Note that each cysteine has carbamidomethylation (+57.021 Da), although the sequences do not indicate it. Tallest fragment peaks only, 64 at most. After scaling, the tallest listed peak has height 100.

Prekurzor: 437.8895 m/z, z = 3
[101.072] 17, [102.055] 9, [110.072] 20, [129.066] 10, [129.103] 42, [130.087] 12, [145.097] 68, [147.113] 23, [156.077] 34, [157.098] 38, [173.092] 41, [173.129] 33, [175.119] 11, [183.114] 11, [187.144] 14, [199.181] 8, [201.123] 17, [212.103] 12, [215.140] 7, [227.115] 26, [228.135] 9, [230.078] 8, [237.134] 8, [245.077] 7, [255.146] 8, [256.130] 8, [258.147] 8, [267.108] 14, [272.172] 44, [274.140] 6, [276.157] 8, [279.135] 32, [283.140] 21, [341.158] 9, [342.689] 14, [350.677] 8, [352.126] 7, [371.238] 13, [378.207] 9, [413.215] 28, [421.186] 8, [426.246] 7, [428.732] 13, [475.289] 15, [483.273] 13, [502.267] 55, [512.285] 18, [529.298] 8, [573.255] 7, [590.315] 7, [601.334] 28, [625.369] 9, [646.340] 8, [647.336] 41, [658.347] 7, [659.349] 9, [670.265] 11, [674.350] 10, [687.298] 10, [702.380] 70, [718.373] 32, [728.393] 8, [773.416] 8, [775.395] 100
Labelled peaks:
- imm E, 102.055
- imm H, 110.072
- y1-H2O, 129.103
- y1-NH3, 130.087
- y1, 147.113
- y2-H2O, 258.147
- y2, 276.157
- y3, 413.215
- y4, 512.285
- b5, 573.255
- y5, 625.369
- b6-NH3, 670.265
- b6, 687.298
Top candidate: KDEEANLVHEK (confidence 0.90)
Mods: none | Calculated monoisotopic mass: 1310.6466 Da | Share of listed intensity explained: 17% | Bonds covered: 6 of 10 | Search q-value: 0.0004 | Species: Gallus gallus | Observed mass: 1310.647 Da | Residues whose order the peaks leave open: K1-A5

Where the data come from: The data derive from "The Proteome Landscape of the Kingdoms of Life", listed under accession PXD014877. Automated in-StageTip (PreOmics iST) lysis, reduction and alkylation at 95 °C, trypsin/LysC digestion; eukaryotic peptides fractionated into 8 high-pH reversed-phase fractions; nanoLC on uPAC micropillar columns, label-free DDA on Q Exactive HF-X. Experimental condition: organism: Gallus gallus; fraction: high-pH fraction 7. Digestion enzyme: trypsin. The peptide ions were fragmented by HCD.